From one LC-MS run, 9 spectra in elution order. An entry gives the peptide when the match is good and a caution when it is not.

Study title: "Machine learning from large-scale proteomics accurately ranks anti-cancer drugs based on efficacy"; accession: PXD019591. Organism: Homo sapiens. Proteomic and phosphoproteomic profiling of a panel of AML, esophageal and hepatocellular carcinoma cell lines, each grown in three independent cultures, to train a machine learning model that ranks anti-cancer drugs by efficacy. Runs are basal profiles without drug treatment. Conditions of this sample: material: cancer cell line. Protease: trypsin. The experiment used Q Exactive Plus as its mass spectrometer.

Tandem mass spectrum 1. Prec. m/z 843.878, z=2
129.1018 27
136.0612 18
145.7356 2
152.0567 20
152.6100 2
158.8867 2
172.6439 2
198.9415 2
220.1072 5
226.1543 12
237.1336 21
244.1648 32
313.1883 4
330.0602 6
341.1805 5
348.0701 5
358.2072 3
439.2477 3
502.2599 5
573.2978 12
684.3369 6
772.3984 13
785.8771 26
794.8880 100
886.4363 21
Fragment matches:
* 244.1648 = y(2)
* 358.2072 = y(3)
* 502.2599 = y(5)
* 573.2978 = y(6)
* 772.3984 = y(8)
* 886.4363 = y(9)
* 129.1018 = y(1)-H2O
* 226.1543 = y(2)-H2O
* 341.1805 = b(3)-H2O
* 794.8880 = parent-H3PO4^2
Hits: {"KTES[Phospho]FQNAQAGSNPK": 0.50, "KT[Phospho]ESFQNAQAGSNPK": 0.35}
Same sequence; the site is what is uncertain.
Protein's organism: Homo sapiens

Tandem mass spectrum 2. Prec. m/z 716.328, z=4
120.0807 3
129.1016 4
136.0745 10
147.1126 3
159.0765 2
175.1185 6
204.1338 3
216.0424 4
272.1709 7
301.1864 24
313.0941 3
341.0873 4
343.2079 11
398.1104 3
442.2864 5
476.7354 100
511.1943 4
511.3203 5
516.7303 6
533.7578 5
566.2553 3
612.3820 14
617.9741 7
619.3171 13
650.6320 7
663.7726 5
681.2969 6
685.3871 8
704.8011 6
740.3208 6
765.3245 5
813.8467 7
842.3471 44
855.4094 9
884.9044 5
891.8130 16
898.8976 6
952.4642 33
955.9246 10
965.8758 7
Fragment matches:
* 175.1185 = y(1)
* 272.1709 = y(2)
* 343.2079 = y(3)
* 612.3820 = y(6)
* 855.4094 = y(7)
* 952.4642 = y(8)
* 476.7354 = y(8)^2
* 533.7578 = y(9)^2
* 159.0765 = b(2)
* 765.3245 = b(9)
* 813.8467 = b(18)^2
* 898.8976 = b(20)^2
* 955.9246 = b(21)^2
* 704.8011 = b(16)-H2O^2
* 740.3208 = b(17)-H2O^2
* 313.0941 = internal PY[Phospho]-CO
* 341.0873 = internal PY[Phospho]
* 398.1104 = internal PY[Phospho]G
* 511.1943 = internal PY[Phospho]GL
* 681.2969 = internal PY[Phospho]GLVA
* 136.0745 = Y immonium
* 216.0424 = Y(ph) immonium
Hits: {"TGSGGPGNHPHGPDASAEGLNPY[Phospho]GLVAPR": 0.90}
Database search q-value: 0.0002
Protein's organism: Homo sapiens
Order not fixed by the main ion series: T1-G2, S3-H9, P10-E18, G19-L20, G24-V26

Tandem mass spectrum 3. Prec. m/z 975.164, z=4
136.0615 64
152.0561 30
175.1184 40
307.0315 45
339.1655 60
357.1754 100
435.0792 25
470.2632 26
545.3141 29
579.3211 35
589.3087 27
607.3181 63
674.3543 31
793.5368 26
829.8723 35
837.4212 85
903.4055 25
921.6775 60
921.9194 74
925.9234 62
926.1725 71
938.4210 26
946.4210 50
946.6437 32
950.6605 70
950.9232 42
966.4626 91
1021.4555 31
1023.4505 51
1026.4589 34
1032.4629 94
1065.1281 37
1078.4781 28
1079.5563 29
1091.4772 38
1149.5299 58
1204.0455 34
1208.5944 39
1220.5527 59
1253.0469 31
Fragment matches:
* 175.1184 = y(1)
* 545.3141 = y(4)
* 674.3543 = y(5)
* 837.4212 = y(6)
* 966.4626 = y(7)
* 1079.5563 = y(8)
* 1208.5944 = y(9)
* 357.1754 = b(3)
* 470.2632 = b(4)
* 607.3181 = b(5)
* 1021.4555 = b(9)
* 829.8723 = y(13)-H3PO4^2
* 903.4055 = y(14)-H3PO4^2
* 1032.4629 = y(17)-H3PO4^2
* 339.1655 = b(3)-H2O
* 589.3087 = b(5)-H2O
* 579.3211 = a(5)
* 950.6605 = parent-H3PO4^4
Hits: {"EVQIHPDSDQIS[Phospho]GLHGNSFHS[Phospho]EDEIEYENQKR": 0.80, "EVQIHPDSDQISGLHGNS[Phospho]FHS[Phospho]EDEIEYENQKR": 0.05}
Same sequence; the site is what is uncertain.
Protein's organism: Homo sapiens

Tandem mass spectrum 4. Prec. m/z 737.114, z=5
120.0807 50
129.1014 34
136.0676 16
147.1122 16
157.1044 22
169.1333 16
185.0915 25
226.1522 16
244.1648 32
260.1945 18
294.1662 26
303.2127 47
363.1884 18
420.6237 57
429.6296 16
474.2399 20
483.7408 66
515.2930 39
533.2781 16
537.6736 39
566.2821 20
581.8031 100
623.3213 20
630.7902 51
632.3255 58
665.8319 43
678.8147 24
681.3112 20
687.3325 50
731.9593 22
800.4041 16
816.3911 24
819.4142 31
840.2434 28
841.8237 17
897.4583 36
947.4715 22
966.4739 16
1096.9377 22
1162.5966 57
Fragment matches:
* 303.2127 = y(2)
* 515.2930 = y(4)
* 819.4142 = b(8)
* 947.4715 = b(9)
* 474.2399 = b(9)^2
* 841.8237 = y(15)-H3PO4^2
* 630.7902 = b(12)-NH3^2
* 687.3325 = b(13)-NH3^2
Hits: {"M[Oxidation]LPHAPGVQMQAIPEDAVHEDS[Phospho]GDEDGEDPDKR": 0.60}

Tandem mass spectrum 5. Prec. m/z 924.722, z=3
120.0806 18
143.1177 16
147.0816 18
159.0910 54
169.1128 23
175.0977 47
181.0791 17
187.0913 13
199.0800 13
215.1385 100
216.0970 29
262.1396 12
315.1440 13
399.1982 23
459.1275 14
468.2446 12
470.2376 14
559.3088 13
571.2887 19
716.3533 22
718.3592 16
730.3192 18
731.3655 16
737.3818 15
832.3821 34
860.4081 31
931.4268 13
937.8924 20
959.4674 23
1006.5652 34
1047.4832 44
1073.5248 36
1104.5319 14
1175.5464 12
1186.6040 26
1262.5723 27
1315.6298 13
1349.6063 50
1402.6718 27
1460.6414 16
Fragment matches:
* 262.1396 = y(2)
* 399.1982 = y(3)
* 470.2376 = y(4)
* 571.2887 = y(5)
* 718.3592 = y(6)
* 832.3821 = y(7)
* 1047.4832 = y(9)
* 1175.5464 = y(10)
* 1262.5723 = y(11)
* 1349.6063 = y(12)
* 1460.6414 = y(13)-NH3
* 730.3192 = y(13)-H2O^2
* 459.1275 = internal S[Phospho]QY
* 120.0806 = F immonium
* 159.0910 = W immonium
Hits: {"SSS[Phospho]QYIESFWQSSQSQNFTAHDK": 0.25, "SS[Phospho]SQYIESFWQSSQSQNFTAHDK": 0.20, "SSSQYIES[Phospho]FWQSSQSQNFTAHDK": 0.15, "S[Phospho]SSQYIESFWQSSQSQNFTAHDK": 0.15}
Same sequence; the site is what is uncertain.

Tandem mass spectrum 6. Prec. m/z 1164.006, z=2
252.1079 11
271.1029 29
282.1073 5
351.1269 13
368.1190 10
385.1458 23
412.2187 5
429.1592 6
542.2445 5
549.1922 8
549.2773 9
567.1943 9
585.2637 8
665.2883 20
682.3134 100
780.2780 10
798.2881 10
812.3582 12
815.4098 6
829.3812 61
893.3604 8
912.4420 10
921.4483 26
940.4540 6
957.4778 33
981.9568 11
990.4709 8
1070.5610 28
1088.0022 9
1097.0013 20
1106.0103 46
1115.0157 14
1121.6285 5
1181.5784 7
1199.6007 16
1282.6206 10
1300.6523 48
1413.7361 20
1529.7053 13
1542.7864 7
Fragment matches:
* 271.1029 = y(2)
* 385.1458 = y(3)
* 585.2637 = y(5)
* 682.3134 = y(6)
* 829.3812 = y(7)
* 957.4778 = y(8)
* 1070.5610 = y(9)
* 1199.6007 = y(10)
* 1300.6523 = y(11)
* 1413.7361 = y(12)
* 1542.7864 = y(13)
* 815.4098 = y(14)^2
* 921.4483 = y(16)^2
* 368.1190 = y(3)-NH3
* 665.2883 = y(6)-NH3
* 812.3582 = y(7)-NH3
* 940.4540 = y(8)-NH3
* 912.4420 = y(16)-H2O^2
* 1115.0157 = parent-H3PO4^2
* 252.1079 = internal NH
* 412.2187 = internal PSIN
* 429.1592 = internal PDSE
* 542.2445 = internal PDSEI
* 549.2773 = internal PSINH
Hits: {"SGSSS[Phospho]PDSEITELKFPSINHD": 0.55, "SGSS[Phospho]SPDSEITELKFPSINHD": 0.20, "SGS[Phospho]SSPDSEITELKFPSINHD": 0.15, "S[Phospho]GSSSPDSEITELKFPSINHD": 0.05}
Same sequence; the site is what is uncertain.
Protein's organism: Homo sapiens

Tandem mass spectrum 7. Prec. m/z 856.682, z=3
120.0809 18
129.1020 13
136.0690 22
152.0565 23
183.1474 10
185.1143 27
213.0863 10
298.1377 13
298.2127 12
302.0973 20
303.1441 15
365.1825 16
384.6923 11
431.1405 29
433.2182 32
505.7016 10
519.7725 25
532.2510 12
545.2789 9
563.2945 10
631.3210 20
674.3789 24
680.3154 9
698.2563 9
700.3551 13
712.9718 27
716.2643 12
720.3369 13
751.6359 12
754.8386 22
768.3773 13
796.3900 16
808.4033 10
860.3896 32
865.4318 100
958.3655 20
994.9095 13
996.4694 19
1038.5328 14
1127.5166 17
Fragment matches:
* 303.1441 = y(2)
* 532.2510 = y(4)
* 631.3210 = y(5)
* 768.3773 = y(6)
* 384.6923 = y(6)^2
* 865.4318 = y(7)
* 433.2182 = y(7)^2
* 996.4694 = y(8)
* 1127.5166 = y(9)
* 720.3369 = y(12)^2
* 751.6359 = y(19)^3
* 754.8386 = y(13)-H3PO4^2
* 298.1377 = b(3)-H2O
* 213.0863 = internal DP
* 563.2945 = internal PHVQT
* 700.3551 = internal PHVQTH
* 120.0809 = F immonium
Hits: {"LSDPPTS[Phospho]PSS[Phospho]PSQMMPHVQTHF": 0.50, "LS[Phospho]DPPTSPSS[Phospho]PSQMMPHVQTHF": 0.15, "LSDPPT[Phospho]SPSS[Phospho]PSQMMPHVQTHF": 0.10}
Same sequence; the site is what is uncertain.

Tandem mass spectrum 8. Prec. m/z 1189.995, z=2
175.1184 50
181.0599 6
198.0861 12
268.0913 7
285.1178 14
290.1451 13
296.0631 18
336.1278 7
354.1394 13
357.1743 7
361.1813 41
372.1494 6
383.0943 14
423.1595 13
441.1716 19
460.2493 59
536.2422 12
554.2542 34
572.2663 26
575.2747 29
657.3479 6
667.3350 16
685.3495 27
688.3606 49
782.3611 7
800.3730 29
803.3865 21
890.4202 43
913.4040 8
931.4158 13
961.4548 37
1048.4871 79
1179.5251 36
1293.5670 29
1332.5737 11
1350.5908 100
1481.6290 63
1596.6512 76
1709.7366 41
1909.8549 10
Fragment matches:
* 175.1184 = y(1)
* 290.1451 = y(2)
* 361.1813 = y(3)
* 460.2493 = y(4)
* 575.2747 = y(5)
* 688.3606 = y(6)
* 803.3865 = y(7)
* 890.4202 = y(8)
* 961.4548 = y(9)
* 1048.4871 = y(10)
* 1179.5251 = y(11)
* 1293.5670 = y(12)
* 1350.5908 = y(13)
* 1481.6290 = y(14)
* 1596.6512 = y(15)
* 1709.7366 = y(16)
* 1909.8549 = y(18)
* 296.0631 = b(2)
* 383.0943 = b(3)
* 1332.5737 = y(13)-H2O
* 198.0861 = b(2)-H3PO4
* 285.1178 = b(3)-H3PO4
* 372.1494 = b(4)-H3PO4
* 572.2663 = b(6)-H3PO4
* 685.3495 = b(7)-H3PO4
* 800.3730 = b(8)-H3PO4
* 931.4158 = b(9)-H3PO4
Hits: {"S[Phospho]QSSSLLDMGNMSASDLDVADR": 0.90, "SQS[Phospho]SSLLDMGNMSASDLDVADR": 0.10}
Same sequence; the site is what is uncertain.
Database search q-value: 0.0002
Protein's organism: Homo sapiens
Order not fixed by the main ion series: S1-Q2, S5-L6

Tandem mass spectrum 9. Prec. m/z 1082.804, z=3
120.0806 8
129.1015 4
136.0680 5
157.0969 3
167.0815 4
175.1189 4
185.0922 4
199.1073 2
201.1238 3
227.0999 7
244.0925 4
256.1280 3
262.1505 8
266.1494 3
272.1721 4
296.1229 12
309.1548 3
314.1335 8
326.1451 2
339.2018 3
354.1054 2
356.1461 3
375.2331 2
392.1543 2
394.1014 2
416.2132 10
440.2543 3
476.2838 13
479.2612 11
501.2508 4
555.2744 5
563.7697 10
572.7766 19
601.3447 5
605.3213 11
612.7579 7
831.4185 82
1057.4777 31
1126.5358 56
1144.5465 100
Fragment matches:
* 175.1189 = y(1)
* 262.1505 = y(2)
* 375.2331 = y(3)
* 476.2838 = y(4)
* 605.3213 = y(5)
* 831.4185 = y(7)
* 416.2132 = y(7)^2
* 1144.5465 = y(10)
* 572.7766 = y(10)^2
* 354.1054 = b(3)
* 1126.5358 = y(10)-H2O
* 563.7697 = y(10)-H2O^2
* 256.1280 = b(3)-H3PO4
* 157.0969 = internal PS-CO
* 167.0815 = internal PS-H2O
* 185.0922 = internal PS
* 199.1073 = internal EP-CO
* 201.1238 = internal LS
* 227.0999 = internal EP
* 244.0925 = internal DQ
* 296.1229 = internal PSE-H2O
* 314.1335 = internal PSE
* 339.2018 = internal PQL
* 356.1461 = internal EPE
* 555.2744 = internal PQLTD
Hits: {"ATT[Phospho]PQLTDVSEDLDQQS[Phospho]LPSEPEETLSR": 0.40, "ATT[Phospho]PQLTDVSEDLDQQSLPS[Phospho]EPEETLSR": 0.15, "AT[Phospho]TPQLTDVSEDLDQQS[Phospho]LPSEPEETLSR": 0.15, "ATT[Phospho]PQLTDVS[Phospho]EDLDQQSLPSEPEETLSR": 0.05}
Same sequence; the site is what is uncertain.